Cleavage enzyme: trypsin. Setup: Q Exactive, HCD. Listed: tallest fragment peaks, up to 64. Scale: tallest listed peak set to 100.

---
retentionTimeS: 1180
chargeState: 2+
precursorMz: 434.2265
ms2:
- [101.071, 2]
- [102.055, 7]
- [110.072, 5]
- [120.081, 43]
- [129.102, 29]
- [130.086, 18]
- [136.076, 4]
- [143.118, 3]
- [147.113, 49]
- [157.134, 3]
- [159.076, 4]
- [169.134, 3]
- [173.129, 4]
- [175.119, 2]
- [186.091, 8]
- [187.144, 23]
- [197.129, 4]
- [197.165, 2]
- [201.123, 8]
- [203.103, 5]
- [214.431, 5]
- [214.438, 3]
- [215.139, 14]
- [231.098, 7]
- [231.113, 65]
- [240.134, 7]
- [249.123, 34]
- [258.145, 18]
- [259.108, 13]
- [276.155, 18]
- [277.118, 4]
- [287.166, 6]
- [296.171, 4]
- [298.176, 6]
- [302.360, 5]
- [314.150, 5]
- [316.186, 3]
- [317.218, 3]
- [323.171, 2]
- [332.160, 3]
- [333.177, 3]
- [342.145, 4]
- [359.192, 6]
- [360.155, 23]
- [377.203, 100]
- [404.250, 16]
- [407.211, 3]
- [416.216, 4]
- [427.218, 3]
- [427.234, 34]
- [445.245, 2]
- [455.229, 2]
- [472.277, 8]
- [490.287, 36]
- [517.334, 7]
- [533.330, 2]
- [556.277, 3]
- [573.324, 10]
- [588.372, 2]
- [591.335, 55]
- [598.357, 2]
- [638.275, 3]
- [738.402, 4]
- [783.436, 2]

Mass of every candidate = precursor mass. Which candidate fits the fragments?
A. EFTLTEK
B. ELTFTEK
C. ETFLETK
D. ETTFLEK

Option A: EFTLTEK. Ion types: b and y; matched: 8 for A, 4 for B, 5 for C and 4 for D.

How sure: 99%
Assigned peaks: 377.203: y_3, 591.335: y_5, 147.113: y_1, 120.081: imm. F, 490.287: y_4, 249.123: a_2, 129.102: y_1-H2O, 187.144: int TL-CO, 360.155: b_3-H2O, 276.155: y_2, 258.145: y_2-H2O, 130.086: y_1-NH3, 215.139: int TL, 259.108: b_2-H2O, 573.324: y_5-H2O, 472.277: y_4-H2O, 102.055: a_1, 231.098: int TE, 298.176: int TLT-H2O, 287.166: y_5-H2O(2+), 359.192: y_3-H2O, 203.103: int TE-CO, 738.402: y_6, 296.171: y_5(2+), 197.129: int TL-H2O, 277.118: b_2, 316.186: int TLT